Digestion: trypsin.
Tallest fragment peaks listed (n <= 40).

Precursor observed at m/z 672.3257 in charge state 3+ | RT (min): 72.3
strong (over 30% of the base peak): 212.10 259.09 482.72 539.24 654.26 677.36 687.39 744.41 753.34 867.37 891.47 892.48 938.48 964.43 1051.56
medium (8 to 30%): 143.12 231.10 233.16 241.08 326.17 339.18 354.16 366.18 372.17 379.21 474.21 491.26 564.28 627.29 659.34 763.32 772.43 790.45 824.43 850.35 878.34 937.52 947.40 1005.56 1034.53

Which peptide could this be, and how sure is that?
LPTIHDIFNPNVDC[+57.0215]FGR, highly likely, 90%

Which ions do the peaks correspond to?
379.21 y3
539.24 y4
654.26 y5
753.34 y6
867.37 y7
964.43 y8
482.72 y8^2+
677.36 b6
339.18 b6^2+
790.45 b7
937.52 b8
1051.56 b9
850.35 y7-NH3
947.40 y8-NH3
474.21 y8-NH3^2+
659.34 b6-H2O
772.43 b7-H2O
1034.53 b9-NH3
212.10 internal NP
366.18 internal IHD
564.28 internal PTIHD

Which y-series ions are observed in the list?
y3, y4, y5, y6, y7 and y8.